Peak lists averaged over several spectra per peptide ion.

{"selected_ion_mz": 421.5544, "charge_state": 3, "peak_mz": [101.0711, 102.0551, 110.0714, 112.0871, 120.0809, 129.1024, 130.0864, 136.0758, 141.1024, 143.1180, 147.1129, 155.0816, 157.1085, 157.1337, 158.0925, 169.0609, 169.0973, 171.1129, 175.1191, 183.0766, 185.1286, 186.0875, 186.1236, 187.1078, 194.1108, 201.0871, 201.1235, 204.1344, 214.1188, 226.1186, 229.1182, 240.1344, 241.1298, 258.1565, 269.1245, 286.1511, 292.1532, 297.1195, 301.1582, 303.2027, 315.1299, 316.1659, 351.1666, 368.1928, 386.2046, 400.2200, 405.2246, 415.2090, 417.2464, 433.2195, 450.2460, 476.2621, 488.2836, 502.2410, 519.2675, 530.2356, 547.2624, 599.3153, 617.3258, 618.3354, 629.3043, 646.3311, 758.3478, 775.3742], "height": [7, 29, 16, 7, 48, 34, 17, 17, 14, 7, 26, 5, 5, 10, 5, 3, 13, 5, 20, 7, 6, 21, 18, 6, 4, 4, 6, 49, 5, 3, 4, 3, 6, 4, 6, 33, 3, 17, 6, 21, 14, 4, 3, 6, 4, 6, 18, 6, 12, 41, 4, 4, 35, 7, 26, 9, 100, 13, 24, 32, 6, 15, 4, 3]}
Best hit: REFNVEANVGK - high, 99%
Modified residues: none; Formula: C54H87N17O18; Calculated mass: 1261.6415 Da; From protein: Elongation factor G (fusA, P0A6M8); Location: 475-485
Ion assignments: 547.2624 -> b4, 204.1344 -> y2, 120.0809 -> imm(F), 433.2195 -> b3, 488.2836 -> y5, 129.1024 -> y1-H2O, 286.1511 -> b2, 618.3354 -> a5, 102.0551 -> imm(E), 519.2675 -> a4, 147.1129 -> y1, 617.3258 -> y6, 303.2027 -> y3, 186.0875 -> internal AN, 405.2246 -> a3, 186.1236 -> y2-H2O, 130.0864 -> y1-NH3, 297.1195 -> internal EAN-H2O, 646.3311 -> b5, 315.1299 -> internal EAN, 599.3153 -> y6-H2O, 417.2464 -> y4, 530.2356 -> b4-NH3, 112.0871 -> imm(R-NH3), 183.0766 -> internal EA-H2O, 629.3043 -> b5-NH3, 187.1078 -> y2-NH3, 415.2090 -> b3-H2O, 400.2200 -> y4-NH3, 201.1235 -> internal VE-CO, 269.1245 -> b2-NH3, 214.1188 -> internal NV, 158.0925 -> internal AN-CO, 258.1565 -> a2, 229.1182 -> internal VE, 758.3478 -> b6-NH3, 201.0871 -> internal EA, 775.3742 -> b6

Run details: Derived from Escherichia coli. Fragmentation used: HCD.